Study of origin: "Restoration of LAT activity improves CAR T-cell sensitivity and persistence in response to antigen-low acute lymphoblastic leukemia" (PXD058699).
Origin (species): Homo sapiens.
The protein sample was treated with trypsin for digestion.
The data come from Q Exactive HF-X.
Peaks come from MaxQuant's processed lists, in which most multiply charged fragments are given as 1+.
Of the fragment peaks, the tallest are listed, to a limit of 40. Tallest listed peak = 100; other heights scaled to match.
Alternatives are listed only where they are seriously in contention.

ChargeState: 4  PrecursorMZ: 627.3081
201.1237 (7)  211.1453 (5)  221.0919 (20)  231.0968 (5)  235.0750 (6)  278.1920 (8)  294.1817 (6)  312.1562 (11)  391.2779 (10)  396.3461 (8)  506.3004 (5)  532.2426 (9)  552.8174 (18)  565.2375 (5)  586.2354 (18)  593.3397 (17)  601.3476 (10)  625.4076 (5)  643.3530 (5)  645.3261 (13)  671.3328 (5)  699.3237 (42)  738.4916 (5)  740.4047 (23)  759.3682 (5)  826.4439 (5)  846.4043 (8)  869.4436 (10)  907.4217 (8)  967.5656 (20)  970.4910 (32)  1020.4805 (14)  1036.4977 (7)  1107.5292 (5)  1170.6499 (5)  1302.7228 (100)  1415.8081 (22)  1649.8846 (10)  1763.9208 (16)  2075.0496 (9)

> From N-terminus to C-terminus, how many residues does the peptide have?
22 residues long.

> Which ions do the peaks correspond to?
211.1453: internal IP
221.0919: b2
235.0750: internal SM[Oxidation]
396.3461: y3
532.2426: b5-98
552.8174: y10^2
565.2375: internal PTHGGD
625.4076: y5
643.3530: y12-17^2
645.3261: b6-98
738.4916: y6
759.3682: b7-98
846.4043: b8-98
967.5656: y9
1302.7228: y12
1415.8081: y13
1649.8846: y15
1763.9208: y16
2075.0496: y19-98

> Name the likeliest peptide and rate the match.
GYLT[Phospho]DLNSM[Oxidation]IPTHGGDINDIK[Label:2H(4)]K[Label:2H(4)] (prob. 0.90); or GYLTDLNS[Phospho]M[Oxidation]IPTHGGDINDIK[Label:2H(4)]K[Label:2H(4)] (prob. 0.05)

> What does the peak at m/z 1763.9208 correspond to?
The annotation at m/z 1763.9208 is y16, which stands for the last 16 residues (NSMIPTHGGDINDIKK), charge 1+.